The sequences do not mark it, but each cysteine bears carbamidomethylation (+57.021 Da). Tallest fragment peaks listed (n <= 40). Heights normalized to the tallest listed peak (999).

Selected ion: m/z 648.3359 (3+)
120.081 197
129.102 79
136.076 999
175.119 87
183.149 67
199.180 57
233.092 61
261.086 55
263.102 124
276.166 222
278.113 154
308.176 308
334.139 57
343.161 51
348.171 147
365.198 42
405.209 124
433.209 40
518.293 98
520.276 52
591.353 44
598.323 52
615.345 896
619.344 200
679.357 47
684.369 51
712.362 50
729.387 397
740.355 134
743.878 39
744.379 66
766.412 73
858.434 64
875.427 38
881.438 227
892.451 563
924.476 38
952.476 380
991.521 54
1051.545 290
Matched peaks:
120.081 → Imm-F
136.076 → Imm-Y
175.119 → y1
263.102 → internal FD
276.166 → y2
278.113 → internal YN
308.176 → y5++
334.139 → internal FDA
365.198 → y6++
405.209 → y3
433.209 → internal VFDA
518.293 → y4
520.276 → b4
591.353 → a5
598.323 → y5-NH3
615.345 → y5
619.344 → b5
712.362 → y12++
729.387 → y6
766.412 → b6
875.427 → y7-NH3
881.438 → b7
892.451 → y7
924.476 → a8
952.476 → b8
991.521 → y8
1051.545 → b9
Sequence: KYDLVFDAVYNPLETR, 0.99
Monoisotopic mass: 1941.9836 Da
Bonds covered: 12 of 15
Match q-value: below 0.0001
Neutral mass: 1941.986 Da
Residues whose order the peaks leave open: K1-L4

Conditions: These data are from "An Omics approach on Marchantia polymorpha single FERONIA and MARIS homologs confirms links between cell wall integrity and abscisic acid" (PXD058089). Sample organism: Marchantia polymorpha. Conditions of this sample: run type: fraction series; material: thallus with rhizoids; pooled conditions: Tak-1, Tak-2, Mpfer-1, Mpmri-1; extract: strong cation exchange fractionation; fraction: SCX fraction 8. Digestion was done with trypsin. Measured on Q Exactive Plus (HCD).